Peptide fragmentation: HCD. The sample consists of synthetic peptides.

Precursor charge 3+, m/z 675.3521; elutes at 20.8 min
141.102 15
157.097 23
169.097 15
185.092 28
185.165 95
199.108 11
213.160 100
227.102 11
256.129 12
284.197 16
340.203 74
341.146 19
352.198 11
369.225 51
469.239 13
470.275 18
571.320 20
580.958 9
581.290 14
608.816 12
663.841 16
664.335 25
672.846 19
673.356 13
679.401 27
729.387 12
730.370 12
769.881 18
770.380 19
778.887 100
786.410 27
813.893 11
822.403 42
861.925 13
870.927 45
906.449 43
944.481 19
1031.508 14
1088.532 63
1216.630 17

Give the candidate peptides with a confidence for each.
1) LVAPSPDQKGSGTGGTTTPPR [99%]

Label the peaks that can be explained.
141.102 [AP-CO internal] | 157.097 [PS-CO internal] | 169.097 [AP internal] | 185.092 [PS internal] | 185.165 [a2] | 199.108 [TP internal] | 213.160 [b2] | 256.129 [APS internal] | 284.197 [b3] | 341.146 [PDQ internal] | 352.198 [y3-NH3] | 369.225 [y3] | 469.239 [PDQK internal] | 470.275 [y4] | 571.320 [y5] | 580.958 [y18³⁺] | 581.290 [y18³⁺ isotope] | 608.816 [y13²⁺] | 663.841 [y14-H2O²⁺] | 664.335 [y14-NH3²⁺] | 672.846 [y14²⁺] | 729.387 [y7] | 769.881 [y16-H2O²⁺] | 770.380 [y16-NH3²⁺] | 778.887 [y16²⁺] | 786.410 [y8] | 813.893 [y17-NH3²⁺] | 822.403 [y17²⁺] | 861.925 [y18-H2O²⁺] | 870.927 [y18²⁺] | 906.449 [y19²⁺] | 944.481 [y10] | 1031.508 [y11] | 1088.532 [y12] | 1216.630 [y13]